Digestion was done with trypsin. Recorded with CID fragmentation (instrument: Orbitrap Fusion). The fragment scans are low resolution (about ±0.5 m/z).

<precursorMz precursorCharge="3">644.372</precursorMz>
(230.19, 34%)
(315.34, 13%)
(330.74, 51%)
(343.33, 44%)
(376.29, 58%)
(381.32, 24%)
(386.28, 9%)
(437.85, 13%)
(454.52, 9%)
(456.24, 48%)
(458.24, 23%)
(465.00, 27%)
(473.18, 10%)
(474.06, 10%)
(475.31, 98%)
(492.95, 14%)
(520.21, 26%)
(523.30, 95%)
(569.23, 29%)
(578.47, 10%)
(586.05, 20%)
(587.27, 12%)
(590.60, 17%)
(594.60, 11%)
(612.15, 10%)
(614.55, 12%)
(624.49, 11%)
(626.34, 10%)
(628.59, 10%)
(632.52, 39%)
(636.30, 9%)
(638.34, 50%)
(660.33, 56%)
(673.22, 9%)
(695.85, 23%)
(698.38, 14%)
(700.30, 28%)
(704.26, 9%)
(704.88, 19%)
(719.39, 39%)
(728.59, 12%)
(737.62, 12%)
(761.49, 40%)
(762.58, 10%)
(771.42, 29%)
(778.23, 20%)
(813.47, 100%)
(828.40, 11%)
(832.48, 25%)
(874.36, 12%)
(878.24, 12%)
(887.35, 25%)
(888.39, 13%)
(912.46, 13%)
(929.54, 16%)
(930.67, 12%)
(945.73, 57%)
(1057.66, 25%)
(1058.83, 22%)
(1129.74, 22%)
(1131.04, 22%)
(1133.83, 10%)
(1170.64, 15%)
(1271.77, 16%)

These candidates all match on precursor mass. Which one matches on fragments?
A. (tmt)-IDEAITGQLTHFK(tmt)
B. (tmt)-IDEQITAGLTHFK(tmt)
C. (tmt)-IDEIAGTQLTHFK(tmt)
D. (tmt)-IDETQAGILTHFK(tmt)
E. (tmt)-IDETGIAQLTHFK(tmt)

C, (tmt)-IDEIAGTQLTHFK(tmt).

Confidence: 99%
Peak labels: y3^2+ = 330.74 | b1 = 343.33 | y1 = 376.29 | y4^2+ = 381.32 | y5^2+ = 437.85 | b7-H2O^2+ = 456.24 | b2 = 458.24 | y6-H2O^2+ = 492.95 | y2 = 523.30 | b3-H2O = 569.23 | b9^2+ = 586.05 | b10^2+ = 636.30 | precursor-H2O^3+ = 638.34 | y3 = 660.33 | b11-H2O^2+ = 695.85 | b4 = 700.30 | b11^2+ = 704.88 | y11^2+ = 737.62 | y4 = 761.49 | y4 iso1 = 762.58 | b5 = 771.42 | b6 = 828.40 | y5 = 874.36 | b7 = 929.54 | b7 iso1 = 930.67 | b8 = 1057.66 | b8 iso1 = 1058.83 | b9 = 1170.64 | b10 = 1271.77